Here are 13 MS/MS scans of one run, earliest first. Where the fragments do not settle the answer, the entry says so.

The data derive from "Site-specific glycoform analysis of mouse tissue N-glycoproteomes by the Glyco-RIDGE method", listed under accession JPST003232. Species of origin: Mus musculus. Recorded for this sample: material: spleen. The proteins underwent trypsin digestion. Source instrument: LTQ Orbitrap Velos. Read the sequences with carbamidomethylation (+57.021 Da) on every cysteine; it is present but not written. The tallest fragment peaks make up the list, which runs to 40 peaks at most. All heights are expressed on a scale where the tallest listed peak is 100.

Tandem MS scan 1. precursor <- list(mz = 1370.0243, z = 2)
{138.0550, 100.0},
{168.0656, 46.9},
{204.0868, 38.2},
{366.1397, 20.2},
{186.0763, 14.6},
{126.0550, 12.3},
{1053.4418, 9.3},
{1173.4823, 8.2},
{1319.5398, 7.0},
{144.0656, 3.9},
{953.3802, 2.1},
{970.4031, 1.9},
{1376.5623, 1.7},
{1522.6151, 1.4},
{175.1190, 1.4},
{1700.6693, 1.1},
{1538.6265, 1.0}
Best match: unassigned

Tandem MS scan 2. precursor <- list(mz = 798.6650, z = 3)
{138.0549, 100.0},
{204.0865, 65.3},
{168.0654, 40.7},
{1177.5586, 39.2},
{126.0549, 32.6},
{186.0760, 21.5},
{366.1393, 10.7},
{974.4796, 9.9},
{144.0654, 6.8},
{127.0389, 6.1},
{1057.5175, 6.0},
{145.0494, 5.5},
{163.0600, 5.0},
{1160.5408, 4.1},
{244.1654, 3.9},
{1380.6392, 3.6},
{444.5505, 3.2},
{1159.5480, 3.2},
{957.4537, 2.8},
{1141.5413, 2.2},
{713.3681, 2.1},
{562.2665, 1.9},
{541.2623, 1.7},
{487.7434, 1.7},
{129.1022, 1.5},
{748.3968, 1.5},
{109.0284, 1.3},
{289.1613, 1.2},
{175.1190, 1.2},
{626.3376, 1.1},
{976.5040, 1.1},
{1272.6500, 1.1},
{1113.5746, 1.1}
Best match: N(HexNAc3Hex5)FSSHINR - 90%
Matched intensity: 78%
Protein match: 5'-3' exonuclease PLD4 (Pld4, Q8BG07)
Protein positions: 279-286
Protein's organism: Mus musculus
Matched peaks:
y(1)	175.1190
y(2)	289.1613
y(5)	626.3376
y(6)	713.3681
oxonium HexNAc fragment	138.0549
oxonium HexNAc fragment	144.0654
oxonium HexNAc-2H2O	168.0654
oxonium HexNAc-H2O	186.0760
oxonium HexNAc	204.0865
oxonium HexHexNAc	366.1393
Y0²⁺	487.7434
Y0	974.4796
Y1	1177.5586
Y2	1380.6392

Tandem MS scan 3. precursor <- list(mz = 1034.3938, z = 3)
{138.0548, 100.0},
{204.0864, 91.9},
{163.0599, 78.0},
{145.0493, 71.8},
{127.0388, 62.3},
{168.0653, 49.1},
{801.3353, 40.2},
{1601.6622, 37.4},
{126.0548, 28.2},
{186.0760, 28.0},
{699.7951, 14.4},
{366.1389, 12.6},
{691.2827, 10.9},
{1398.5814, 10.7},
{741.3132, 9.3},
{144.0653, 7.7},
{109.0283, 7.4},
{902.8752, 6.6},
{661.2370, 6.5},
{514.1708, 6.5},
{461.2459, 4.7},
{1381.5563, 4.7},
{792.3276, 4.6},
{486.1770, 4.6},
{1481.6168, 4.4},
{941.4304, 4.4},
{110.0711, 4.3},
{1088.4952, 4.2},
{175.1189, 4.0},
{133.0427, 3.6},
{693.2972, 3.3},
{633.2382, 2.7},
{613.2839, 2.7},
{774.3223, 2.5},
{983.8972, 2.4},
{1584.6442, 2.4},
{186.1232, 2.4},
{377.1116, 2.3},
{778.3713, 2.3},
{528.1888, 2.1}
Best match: SECHFYN(HexNAc2Hex8)GTQR - 90%
Matched intensity: 59%
Matched peaks:
y(1)	175.1189
y(4)	461.2459
b(3)	377.1116
b(4)	514.1708
b(5)	661.2370
a(4)	486.1770
oxonium HexNAc fragment	138.0548
oxonium HexNAc fragment	144.0653
oxonium HexNAc-2H2O	168.0653
oxonium HexNAc-H2O	186.0760
oxonium HexNAc	204.0864
oxonium HexHexNAc	366.1389
oxonium Hex2HexNAc	528.1888
Y0²⁺	699.7951
Y1²⁺	801.3353
Y2²⁺	902.8752
Y3²⁺	983.8972
Y0	1398.5814
Y1	1601.6622
H immonium	110.0711
C(cam) immonium	133.0427

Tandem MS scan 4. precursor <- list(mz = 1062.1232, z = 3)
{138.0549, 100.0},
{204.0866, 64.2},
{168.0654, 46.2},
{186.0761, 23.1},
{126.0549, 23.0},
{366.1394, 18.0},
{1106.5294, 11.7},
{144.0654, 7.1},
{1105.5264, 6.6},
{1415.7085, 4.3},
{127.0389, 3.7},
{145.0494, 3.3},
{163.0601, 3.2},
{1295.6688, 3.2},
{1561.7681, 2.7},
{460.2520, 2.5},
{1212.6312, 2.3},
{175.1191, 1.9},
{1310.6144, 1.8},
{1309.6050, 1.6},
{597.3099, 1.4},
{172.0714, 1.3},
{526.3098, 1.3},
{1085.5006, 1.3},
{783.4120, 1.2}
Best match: N(HexNAc5Hex5Fuc1)TTISVHPSTR - 90%
Matched intensity: 82%
Matched peaks:
y(1)	175.1191
y(4)	460.2520
y(5)	597.3099
y(7)	783.4120
oxonium HexNAc fragment	138.0549
oxonium HexNAc fragment	144.0654
oxonium HexNAc-2H2O	168.0654
oxonium HexNAc-H2O	186.0761
oxonium HexNAc	204.0866
oxonium HexHexNAc	366.1394
Y0	1212.6312
Y1	1415.7085
Y1+Fuc	1561.7681

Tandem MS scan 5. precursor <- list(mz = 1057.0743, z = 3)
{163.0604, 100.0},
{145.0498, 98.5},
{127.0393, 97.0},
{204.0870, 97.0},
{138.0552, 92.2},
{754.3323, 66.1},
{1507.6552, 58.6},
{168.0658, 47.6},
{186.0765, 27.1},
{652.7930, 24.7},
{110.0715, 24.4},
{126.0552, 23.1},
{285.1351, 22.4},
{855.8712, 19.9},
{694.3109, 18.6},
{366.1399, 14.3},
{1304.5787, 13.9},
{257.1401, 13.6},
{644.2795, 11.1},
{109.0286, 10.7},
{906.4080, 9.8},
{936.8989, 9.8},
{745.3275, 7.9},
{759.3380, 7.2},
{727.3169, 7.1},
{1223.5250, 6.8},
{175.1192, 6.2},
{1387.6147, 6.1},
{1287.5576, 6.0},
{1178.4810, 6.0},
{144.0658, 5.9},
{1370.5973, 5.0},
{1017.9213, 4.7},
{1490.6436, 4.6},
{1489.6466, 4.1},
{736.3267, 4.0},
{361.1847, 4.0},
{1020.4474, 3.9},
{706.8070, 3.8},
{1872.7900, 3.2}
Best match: HFN(HexNAc2Hex9)FSSSHGER - 90%
Matched intensity: 58%
Protein match: Integrin alpha-D (Itgad, Q3V0T4)
Protein positions: 941-951
Protein's organism: Mus musculus
Matched peaks:
y(1)	175.1192
y(3)	361.1847
y(7)	759.3380
y(8)	906.4080
y(9)	1020.4474
b(2)	285.1351
a(2)	257.1401
oxonium HexNAc fragment	138.0552
oxonium HexNAc fragment	144.0658
oxonium HexNAc-2H2O	168.0658
oxonium HexNAc-H2O	186.0765
oxonium HexNAc	204.0870
oxonium HexHexNAc	366.1399
Y0²⁺	652.7930
Y1²⁺	754.3323
Y2²⁺	855.8712
Y3²⁺	936.8989
Y4²⁺	1017.9213
Y0	1304.5787
Y1	1507.6552
Y3	1872.7900
H immonium	110.0715

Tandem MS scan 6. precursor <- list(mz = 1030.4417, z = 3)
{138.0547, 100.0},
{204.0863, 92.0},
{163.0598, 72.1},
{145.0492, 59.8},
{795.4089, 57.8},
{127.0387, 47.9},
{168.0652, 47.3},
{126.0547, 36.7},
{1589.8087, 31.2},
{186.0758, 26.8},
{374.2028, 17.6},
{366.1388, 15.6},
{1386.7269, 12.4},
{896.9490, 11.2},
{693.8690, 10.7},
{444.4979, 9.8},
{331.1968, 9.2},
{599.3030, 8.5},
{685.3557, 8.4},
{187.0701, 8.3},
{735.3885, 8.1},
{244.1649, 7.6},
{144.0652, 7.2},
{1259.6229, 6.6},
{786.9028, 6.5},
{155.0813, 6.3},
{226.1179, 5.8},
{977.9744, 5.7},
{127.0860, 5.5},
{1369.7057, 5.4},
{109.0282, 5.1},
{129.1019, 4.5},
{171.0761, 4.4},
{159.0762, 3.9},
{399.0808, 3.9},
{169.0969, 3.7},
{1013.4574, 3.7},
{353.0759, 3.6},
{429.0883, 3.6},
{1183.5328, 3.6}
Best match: unassigned

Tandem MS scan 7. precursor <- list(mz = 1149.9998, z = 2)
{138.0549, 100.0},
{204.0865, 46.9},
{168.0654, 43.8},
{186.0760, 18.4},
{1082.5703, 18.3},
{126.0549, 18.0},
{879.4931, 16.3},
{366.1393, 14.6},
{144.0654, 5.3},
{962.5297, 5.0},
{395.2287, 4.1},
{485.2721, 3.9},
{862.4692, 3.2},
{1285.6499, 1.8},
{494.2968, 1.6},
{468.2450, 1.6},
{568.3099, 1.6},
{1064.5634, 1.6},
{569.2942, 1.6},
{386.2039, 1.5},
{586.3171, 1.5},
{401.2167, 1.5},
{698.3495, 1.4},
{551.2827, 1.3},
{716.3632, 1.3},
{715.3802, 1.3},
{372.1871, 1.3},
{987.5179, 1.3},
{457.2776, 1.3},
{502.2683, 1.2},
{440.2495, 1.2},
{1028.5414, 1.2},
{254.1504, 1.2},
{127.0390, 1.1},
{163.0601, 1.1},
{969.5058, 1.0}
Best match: LASN(HexNAc3Hex5)VTFK - 90%
Matched intensity: 88%
Protein match: Adhesion G protein-coupled receptor E5 (Adgre5, Q9Z0M6)
Protein positions: 458-465
Protein's organism: Mus musculus
Matched peaks:
y(3)	395.2287
y(4)	494.2968
b(4)	386.2039
b(5)	485.2721
b(6)	586.3171
b(3)-H2O	254.1504
b(5)-NH3	468.2450
b(6)-H2O	568.3099
b(6)-NH3	569.2942
b(7)-H2O	715.3802
b(7)-NH3	716.3632
a(5)	457.2776
oxonium HexNAc fragment	138.0549
oxonium HexNAc fragment	144.0654
oxonium HexNAc-2H2O	168.0654
oxonium HexNAc-H2O	186.0760
oxonium HexNAc	204.0865
oxonium HexHexNAc	366.1393
Y0²⁺	440.2495
Y0	879.4931
Y1	1082.5703
Y2	1285.6499
internal ASNV	372.1871

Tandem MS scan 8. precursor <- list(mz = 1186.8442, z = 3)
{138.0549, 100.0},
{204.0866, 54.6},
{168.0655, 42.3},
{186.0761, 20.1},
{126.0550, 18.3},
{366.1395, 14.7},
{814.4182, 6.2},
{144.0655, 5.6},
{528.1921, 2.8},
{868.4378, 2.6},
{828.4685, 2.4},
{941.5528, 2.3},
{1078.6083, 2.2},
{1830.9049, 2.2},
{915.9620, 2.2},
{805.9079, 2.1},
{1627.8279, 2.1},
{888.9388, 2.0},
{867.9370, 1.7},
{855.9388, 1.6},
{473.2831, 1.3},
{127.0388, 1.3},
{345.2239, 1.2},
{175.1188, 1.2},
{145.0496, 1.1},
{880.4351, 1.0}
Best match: NSSNFHLNQLQGLR plus an N-glycan near 1931 Da; its composition is open - 90%
Matched peaks:
y(1)	175.1188
y(3)	345.2239
y(4)	473.2831
y(7)	828.4685
y(8)	941.5528
y(9)	1078.6083
oxonium HexNAc fragment	138.0549
oxonium HexNAc fragment	144.0655
oxonium HexNAc-2H2O	168.0655
oxonium HexNAc-H2O	186.0761
oxonium HexNAc	204.0866
oxonium HexHexNAc	366.1395
oxonium Hex2HexNAc	528.1921
Y0²⁺	814.4182
Y1²⁺	915.9620
Y0	1627.8279
Y1	1830.9049

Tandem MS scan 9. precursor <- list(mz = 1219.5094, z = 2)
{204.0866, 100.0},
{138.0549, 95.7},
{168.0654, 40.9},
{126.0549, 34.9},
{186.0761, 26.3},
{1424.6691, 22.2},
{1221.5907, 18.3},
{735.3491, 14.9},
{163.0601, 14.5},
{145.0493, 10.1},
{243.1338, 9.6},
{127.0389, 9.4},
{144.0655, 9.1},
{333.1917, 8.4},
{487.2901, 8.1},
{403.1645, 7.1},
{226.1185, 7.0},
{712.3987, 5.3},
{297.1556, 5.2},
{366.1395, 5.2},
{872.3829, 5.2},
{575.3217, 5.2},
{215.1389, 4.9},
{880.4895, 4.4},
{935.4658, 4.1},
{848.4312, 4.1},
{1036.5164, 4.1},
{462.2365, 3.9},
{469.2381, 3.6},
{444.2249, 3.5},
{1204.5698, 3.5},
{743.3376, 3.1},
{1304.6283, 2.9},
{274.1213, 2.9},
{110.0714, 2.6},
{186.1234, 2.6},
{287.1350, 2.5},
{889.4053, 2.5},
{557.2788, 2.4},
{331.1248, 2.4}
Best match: AN(HexNAc2Hex5)TSICLEWK - 90%
Matched intensity: 78%
Matched peaks:
y(2)	333.1917
y(3)	462.2365
y(4)	575.3217
y(5)	735.3491
y(6)	848.4312
y(7)	935.4658
y(8)	1036.5164
b(3)	287.1350
b(8)	889.4053
y(3)-H2O	444.2249
b(5)-H2O	469.2381
b(7)-NH3	743.3376
b(8)-NH3	872.3829
oxonium HexNAc fragment	138.0549
oxonium HexNAc fragment	144.0655
oxonium HexNAc-2H2O	168.0654
oxonium HexNAc-H2O	186.0761
oxonium HexNAc	204.0866
oxonium HexHexNAc	366.1395
Y0	1221.5907
Y1	1424.6691
internal LE-CO	215.1389
internal LE	243.1338
internal IC	274.1213
internal CLE	403.1645

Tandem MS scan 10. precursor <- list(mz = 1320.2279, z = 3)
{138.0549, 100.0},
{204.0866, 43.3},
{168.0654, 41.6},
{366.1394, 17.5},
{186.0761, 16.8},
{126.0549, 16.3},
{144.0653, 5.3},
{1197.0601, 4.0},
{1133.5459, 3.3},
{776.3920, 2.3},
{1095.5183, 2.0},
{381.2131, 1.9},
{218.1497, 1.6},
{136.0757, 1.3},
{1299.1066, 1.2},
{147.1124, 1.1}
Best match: YELRVDLEDFENNTAYAK with an N-glycan of about 1769 Da, composition not settled - 90%
Matched peaks:
y(1)	147.1124
y(2)	218.1497
y(3)	381.2131
b(6)	776.3920
b(9)	1133.5459
oxonium HexNAc fragment	138.0549
oxonium HexNAc fragment	144.0653
oxonium HexNAc-2H2O	168.0654
oxonium HexNAc-H2O	186.0761
oxonium HexNAc	204.0866
oxonium HexHexNAc	366.1394
Y0²⁺	1095.5183
Y1²⁺	1197.0601
Y immonium	136.0757

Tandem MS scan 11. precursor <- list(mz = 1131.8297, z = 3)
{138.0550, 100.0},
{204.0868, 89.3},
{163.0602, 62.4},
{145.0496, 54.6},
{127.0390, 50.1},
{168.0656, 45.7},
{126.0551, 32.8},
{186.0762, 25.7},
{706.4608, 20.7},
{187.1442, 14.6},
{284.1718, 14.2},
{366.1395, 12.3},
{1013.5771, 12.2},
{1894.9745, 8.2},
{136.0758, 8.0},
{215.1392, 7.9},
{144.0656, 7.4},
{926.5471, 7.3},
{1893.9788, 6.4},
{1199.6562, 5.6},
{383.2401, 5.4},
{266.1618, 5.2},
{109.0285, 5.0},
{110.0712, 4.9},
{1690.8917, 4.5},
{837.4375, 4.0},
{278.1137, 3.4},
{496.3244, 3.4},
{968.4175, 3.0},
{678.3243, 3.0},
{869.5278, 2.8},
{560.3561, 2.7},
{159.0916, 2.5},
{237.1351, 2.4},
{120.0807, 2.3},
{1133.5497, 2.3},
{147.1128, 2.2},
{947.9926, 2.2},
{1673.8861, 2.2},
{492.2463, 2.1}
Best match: TIYN(HexNAc2Hex8)WSGYPLLVHK - 90%
Matched intensity: 67%
Protein match: Phospholipase B-like 1 (Plbd1, Q8VCI0)
Protein positions: 409-422
Protein's organism: Mus musculus
Matched peaks:
y(1)	147.1128
y(2)	284.1718
y(3)	383.2401
y(4)	496.3244
y(6)	706.4608
y(7)	869.5278
y(8)	926.5471
y(9)	1013.5771
y(10)	1199.6562
b(2)	215.1392
b(4)	492.2463
b(5)	678.3243
y(2)-H2O	266.1618
b(8)-NH3	968.4175
a(2)	187.1442
oxonium HexNAc fragment	138.0550
oxonium HexNAc fragment	144.0656
oxonium HexNAc-2H2O	168.0656
oxonium HexNAc-H2O	186.0762
oxonium HexNAc	204.0868
oxonium HexHexNAc	366.1395
Y0	1690.8917
Y1	1893.9788
internal VH	237.1351
internal YN	278.1137
internal PLLVH	560.3561
H immonium	110.0712
Y immonium	136.0758
W immonium	159.0916
Y1 13C	1894.9745

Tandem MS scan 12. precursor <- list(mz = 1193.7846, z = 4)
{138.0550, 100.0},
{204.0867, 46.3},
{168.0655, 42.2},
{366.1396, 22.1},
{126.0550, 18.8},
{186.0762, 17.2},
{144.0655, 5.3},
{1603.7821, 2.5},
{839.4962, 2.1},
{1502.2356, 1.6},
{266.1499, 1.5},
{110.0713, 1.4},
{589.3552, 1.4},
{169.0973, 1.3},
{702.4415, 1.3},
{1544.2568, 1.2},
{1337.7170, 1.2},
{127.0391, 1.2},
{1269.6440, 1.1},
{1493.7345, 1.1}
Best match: no reliable match

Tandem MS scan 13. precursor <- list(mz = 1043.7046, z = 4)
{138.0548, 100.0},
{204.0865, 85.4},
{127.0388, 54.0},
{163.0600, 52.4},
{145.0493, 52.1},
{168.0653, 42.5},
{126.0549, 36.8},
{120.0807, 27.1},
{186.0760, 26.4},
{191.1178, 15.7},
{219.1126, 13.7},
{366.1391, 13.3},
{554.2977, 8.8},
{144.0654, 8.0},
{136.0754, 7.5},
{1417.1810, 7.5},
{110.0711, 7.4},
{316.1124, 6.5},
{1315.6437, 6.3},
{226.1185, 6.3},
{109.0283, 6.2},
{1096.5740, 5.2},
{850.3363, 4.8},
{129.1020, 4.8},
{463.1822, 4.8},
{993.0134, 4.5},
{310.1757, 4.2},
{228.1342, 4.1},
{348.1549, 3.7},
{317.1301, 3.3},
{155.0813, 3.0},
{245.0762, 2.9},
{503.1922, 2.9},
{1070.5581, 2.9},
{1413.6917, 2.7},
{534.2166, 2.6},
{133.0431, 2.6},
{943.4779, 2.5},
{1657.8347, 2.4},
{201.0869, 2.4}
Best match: FAEDACGVVQVMLN(HexNAc2Hex7)GSLREPFYK as its M+1 isotope - 90%
Matched intensity: 64%
Protein match: ADP-ribosyl cyclase/cyclic ADP-ribose hydrolase 1 (Cd38, P56528)
Protein positions: 200-222
Protein's organism: Mus musculus
Matched peaks:
y(2)	310.1757
y(4)	554.2977
y(9)	1096.5740
b(2)	219.1126
b(3)	348.1549
b(4)	463.1822
b(5)	534.2166
b(8)	850.3363
y(1)-H2O	129.1020
a(2)	191.1178
oxonium HexNAc fragment	138.0548
oxonium HexNAc fragment	144.0654
oxonium HexNAc-2H2O	168.0653
oxonium HexNAc-H2O	186.0760
oxonium HexNAc	204.0865
oxonium HexHexNAc	366.1391
Y0²⁺	1315.6437
Y1²⁺	1417.1810
internal AE	201.0869
internal VQ	228.1342
internal ED	245.0762
internal AED	316.1124
internal CGV	317.1301
F immonium	120.0807
C(cam) immonium	133.0431
Y immonium	136.0754